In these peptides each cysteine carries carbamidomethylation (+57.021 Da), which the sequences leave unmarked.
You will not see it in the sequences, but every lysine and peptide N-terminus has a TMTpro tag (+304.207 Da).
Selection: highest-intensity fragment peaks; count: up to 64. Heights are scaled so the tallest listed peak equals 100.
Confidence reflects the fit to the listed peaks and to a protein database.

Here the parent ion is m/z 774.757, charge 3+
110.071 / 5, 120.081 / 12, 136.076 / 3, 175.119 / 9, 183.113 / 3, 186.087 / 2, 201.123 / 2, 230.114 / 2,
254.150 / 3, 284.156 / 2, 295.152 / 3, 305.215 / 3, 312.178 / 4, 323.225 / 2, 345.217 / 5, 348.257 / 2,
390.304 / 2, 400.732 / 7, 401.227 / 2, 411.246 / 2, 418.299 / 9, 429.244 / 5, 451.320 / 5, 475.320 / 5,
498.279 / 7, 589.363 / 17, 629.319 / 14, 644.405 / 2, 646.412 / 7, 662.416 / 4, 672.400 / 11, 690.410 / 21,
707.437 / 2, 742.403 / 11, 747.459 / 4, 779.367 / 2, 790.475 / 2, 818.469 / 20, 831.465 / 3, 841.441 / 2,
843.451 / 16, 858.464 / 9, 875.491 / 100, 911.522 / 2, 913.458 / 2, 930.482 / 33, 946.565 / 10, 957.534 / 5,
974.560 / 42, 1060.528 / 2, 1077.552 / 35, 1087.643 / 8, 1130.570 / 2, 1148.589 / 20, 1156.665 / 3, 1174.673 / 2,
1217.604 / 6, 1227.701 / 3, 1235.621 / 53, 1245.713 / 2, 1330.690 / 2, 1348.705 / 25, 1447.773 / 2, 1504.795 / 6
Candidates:
1) LGNTQGVISAFSTIMSVHR: 99%
Theoretical neutral mass: 2321.2486 Da
Share of listed intensity explained: 90%
Bond coverage: 18 of 18
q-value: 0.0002
Residues the ladder does not order: none
Peak assignments:
110.071 / 5 "Imm-H", 120.081 / 12 "Imm-F", 136.076 / 3 "n/a", 175.119 / 9 "y1", 183.113 / 3 "int. IS-H2O", 186.087 / 2 "int. QG", 201.123 / 2 "int. IS", 230.114 / 2 "int. TQ",
254.150 / 3 "n/a", 284.156 / 2 "n/a", 295.152 / 3 "y2-NH3", 305.215 / 3 "cleaved tag", 312.178 / 4 "y2", 323.225 / 2 "n/a", 345.217 / 5 "n/a", 348.257 / 2 "n/a",
390.304 / 2 "a1", 400.732 / 7 "n/a", 401.227 / 2 "n/a", 411.246 / 2 "y3", 418.299 / 9 "b1", 429.244 / 5 "n/a", 451.320 / 5 "n/a", 475.320 / 5 "b2",
498.279 / 7 "y4", 589.363 / 17 "b3", 629.319 / 14 "y5", 644.405 / 2 "n/a", 646.412 / 7 "n/a", 662.416 / 4 "a4", 672.400 / 11 "b4-H2O", 690.410 / 21 "b4",
707.437 / 2 "n/a", 742.403 / 11 "y6", 747.459 / 4 "n/a", 779.367 / 2 "n/a", 790.475 / 2 "a5", 818.469 / 20 "b5", 831.465 / 3 "n/a", 841.441 / 2 "n/a",
843.451 / 16 "y7", 858.464 / 9 "b6-NH3", 875.491 / 100 "b6", 911.522 / 2 "n/a", 913.458 / 2 "y8-NH3", 930.482 / 33 "y8", 946.565 / 10 "a7", 957.534 / 5 "b7-NH3",
974.560 / 42 "b7", 1060.528 / 2 "y9-NH3", 1077.552 / 35 "y9", 1087.643 / 8 "b8", 1130.570 / 2 "y10-H2O", 1148.589 / 20 "y10", 1156.665 / 3 "b9-H2O", 1174.673 / 2 "b9",
1217.604 / 6 "y11-H2O", 1227.701 / 3 "b10-H2O", 1235.621 / 53 "y11", 1245.713 / 2 "b10", 1330.690 / 2 "y12-H2O", 1348.705 / 25 "y12", 1447.773 / 2 "y13", 1504.795 / 6 "y14"

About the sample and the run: organism=Rattus norvegicus. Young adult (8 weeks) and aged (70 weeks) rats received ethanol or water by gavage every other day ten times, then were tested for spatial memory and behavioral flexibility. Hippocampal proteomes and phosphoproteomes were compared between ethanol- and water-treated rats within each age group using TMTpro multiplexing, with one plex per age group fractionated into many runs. Proteins were subjected to digestion with trypsin. Source instrument: Q Exactive HF.